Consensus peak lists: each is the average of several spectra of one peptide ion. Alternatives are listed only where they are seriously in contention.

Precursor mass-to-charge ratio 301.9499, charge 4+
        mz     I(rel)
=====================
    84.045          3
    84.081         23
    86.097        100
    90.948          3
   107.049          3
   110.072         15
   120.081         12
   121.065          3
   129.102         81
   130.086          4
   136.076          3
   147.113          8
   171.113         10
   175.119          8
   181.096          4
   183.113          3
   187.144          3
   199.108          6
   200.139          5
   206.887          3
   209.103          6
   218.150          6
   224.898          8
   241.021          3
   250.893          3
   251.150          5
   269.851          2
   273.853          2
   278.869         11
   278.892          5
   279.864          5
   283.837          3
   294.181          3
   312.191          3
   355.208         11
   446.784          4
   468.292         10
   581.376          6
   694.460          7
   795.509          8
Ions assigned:
* 84.081 = immonium K-NH3
* 86.097 = immonium L/I
* 110.072 = immonium H
* 129.102 = y1-H2O
* 130.086 = y1-NH3
* 147.113 = y1
* 171.113 = int PT-CO
* 181.096 = int PT-H2O
* 199.108 = int PT
* 200.139 = y2-H2O
* 209.103 = int HA
* 218.150 = y2
* 251.150 = int IH
* 294.181 = int PTL-H2O
* 312.191 = int PTL
* 355.208 = y3
* 446.784 = y8++
* 468.292 = y4
* 581.376 = y5
* 694.460 = y6
* 795.509 = y7
Interpretation: IAKPTLIIHAK (firm)
PTMs: none
Explained intensity: 79%
Bonds covered: 8 of 10
Order not shown by the fragments: I1-K3

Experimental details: Material from Escherichia coli was analysed. For these spectra the fragmentation method was HCD.